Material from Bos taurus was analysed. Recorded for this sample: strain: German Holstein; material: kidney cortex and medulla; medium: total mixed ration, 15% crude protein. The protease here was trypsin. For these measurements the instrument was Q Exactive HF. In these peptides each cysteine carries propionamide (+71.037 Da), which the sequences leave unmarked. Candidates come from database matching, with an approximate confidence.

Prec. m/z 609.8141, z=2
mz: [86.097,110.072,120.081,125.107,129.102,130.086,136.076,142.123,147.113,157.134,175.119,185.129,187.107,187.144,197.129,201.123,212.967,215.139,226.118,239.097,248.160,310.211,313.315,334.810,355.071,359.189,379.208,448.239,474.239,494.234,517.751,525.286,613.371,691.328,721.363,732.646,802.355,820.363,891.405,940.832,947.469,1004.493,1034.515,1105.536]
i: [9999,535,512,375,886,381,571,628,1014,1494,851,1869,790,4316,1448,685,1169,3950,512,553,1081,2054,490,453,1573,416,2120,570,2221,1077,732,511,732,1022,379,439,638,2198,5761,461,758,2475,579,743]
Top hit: LTIAENEAETK
Match confidence: confident, 99%
PTMs: none | Chemical formula: C51H87N13O21 | Monoisotopic mass: 1217.6139 Da | Error: -0.2 ppm | Share of listed intensity explained: 70% | Bond coverage: 8 of 10 | Organism: Bos taurus | Observed mass: 1217.614 Da | Stretches of unproven order: N6-E7, A8-E9
Labelled peaks: y1 (147.113), y2 (248.160), y4 (448.239), y6 (691.328), y7 (820.363), y8 (891.405), y9 (1004.493), y10 (1105.536), b2 (215.139), y1-18 (129.102), y1-17 (130.086), y3-18 (359.189), y7-18 (802.355), y9-17^2 (494.234), b2-18 (197.129), b3-18 (310.211), a2 (187.144), int IA-28 (157.134), int IA (185.129), imm. L/I (86.097)